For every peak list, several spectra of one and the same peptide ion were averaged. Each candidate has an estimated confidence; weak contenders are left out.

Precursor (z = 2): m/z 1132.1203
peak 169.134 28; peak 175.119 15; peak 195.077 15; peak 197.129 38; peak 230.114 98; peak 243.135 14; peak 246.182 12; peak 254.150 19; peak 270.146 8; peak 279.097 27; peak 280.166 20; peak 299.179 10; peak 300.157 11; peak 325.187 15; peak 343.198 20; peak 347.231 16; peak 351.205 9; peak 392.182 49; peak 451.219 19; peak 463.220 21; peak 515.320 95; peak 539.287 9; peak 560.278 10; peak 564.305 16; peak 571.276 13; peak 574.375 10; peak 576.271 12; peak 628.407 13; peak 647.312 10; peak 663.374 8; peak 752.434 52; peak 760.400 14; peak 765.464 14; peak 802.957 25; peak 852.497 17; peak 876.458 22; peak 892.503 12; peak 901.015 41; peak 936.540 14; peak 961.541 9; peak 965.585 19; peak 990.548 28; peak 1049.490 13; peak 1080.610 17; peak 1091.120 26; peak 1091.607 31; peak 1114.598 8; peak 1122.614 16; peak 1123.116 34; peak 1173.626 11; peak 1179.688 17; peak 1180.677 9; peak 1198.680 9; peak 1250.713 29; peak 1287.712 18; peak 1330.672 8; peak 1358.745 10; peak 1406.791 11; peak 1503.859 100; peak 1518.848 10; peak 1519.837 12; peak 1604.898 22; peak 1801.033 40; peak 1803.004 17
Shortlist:
- YDIAPVTPGVAVDLSHIPTAVK [99%]
Modifications: none | Chemical formula: C104H167N25O31 | Theoretical neutral mass: 2262.2260 Da | Explained intensity: 60% | Cleavages seen: 16 of 21 | Protein match: Malate dehydrogenase (mdh, P61889) | Organism: Escherichia coli
Marked peaks: {"int PV-CO": 169.13, "int PV": 197.13, "y2": 246.18, "int PGV": 254.15, "int PTA": 270.15, "b2": 279.10, "int DIA": 300.16, "int PGVA": 325.19, "b3": 392.18, "b4": 463.22, "y5": 515.32, "int PGVAVD": 539.29, "b5": 560.28, "y6": 628.41, "y15^2": 752.43, "b7": 760.40, "y7": 765.46, "y16^2": 802.96, "y8": 852.50, "y18-NH3^2": 892.50, "y18^2": 901.02, "y19^2": 936.54, "y9": 965.59, "y10": 1080.61, "prec-H2O^2": 1123.12, "y11": 1179.69, "y11 isotope": 1180.68, "y12": 1250.71, "y14": 1406.79, "y15": 1503.86, "y16": 1604.90, "y18": 1801.03}

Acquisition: The sample was sourced from Escherichia coli. Precursors were fragmented using HCD.